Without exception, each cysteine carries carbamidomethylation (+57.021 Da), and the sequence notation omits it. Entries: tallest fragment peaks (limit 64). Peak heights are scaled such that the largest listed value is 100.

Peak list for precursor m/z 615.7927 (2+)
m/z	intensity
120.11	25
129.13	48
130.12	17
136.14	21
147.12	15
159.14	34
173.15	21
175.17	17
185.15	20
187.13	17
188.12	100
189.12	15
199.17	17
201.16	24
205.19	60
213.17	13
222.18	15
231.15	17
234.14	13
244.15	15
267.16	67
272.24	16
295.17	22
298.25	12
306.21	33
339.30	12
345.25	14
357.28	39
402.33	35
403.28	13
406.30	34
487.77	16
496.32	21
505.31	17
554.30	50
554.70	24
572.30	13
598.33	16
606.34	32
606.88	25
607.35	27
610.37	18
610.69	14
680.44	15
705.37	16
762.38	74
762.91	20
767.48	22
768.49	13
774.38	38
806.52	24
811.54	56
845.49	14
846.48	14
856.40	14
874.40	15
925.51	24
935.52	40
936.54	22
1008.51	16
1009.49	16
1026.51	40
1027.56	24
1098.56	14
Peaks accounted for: imm. W 159.14; y1-H2O 187.13; y1 205.19; y2 306.21; b3-H2O 339.30; y3-H2O 345.25; b3 357.28; b8^2 406.30; precursor-H2O^2 606.34; b8 811.54; y9-H2O 856.40; y9 874.40; b10 925.51; b11-H2O 1008.51; b11 1026.51; b11 13C 1027.56
Best match: KLDPNAGDGGTW
Estimated confidence: high
Alternatives: none in contention
Modified residues: none; Calculated monoisotopic mass: 1229.5677 Da; Error: +2.6 ppm; Backbone bonds with an ion: 4 of 11; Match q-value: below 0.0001; Protein match: C2H2-type domain-containing protein (Nmar_1027, A9A3J1); Taxon: Nitrosopumilus maritimus; Observed mass: 1229.571 Da; Order taken from the database: K1-D3, P4-D8

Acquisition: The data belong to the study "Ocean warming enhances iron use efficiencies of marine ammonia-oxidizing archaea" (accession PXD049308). Sample origin: Nitrosopumilus maritimus SCM1. Recorded for this sample: strain: SCM1; material: whole cells; medium: trace metal clean medium with 1 mM ammonia. The proteins underwent trypsin digestion. The mass spectrometer used for acquisition was Orbitrap Fusion. Low-resolution MS/MS; allow 0.5 m/z on fragment masses.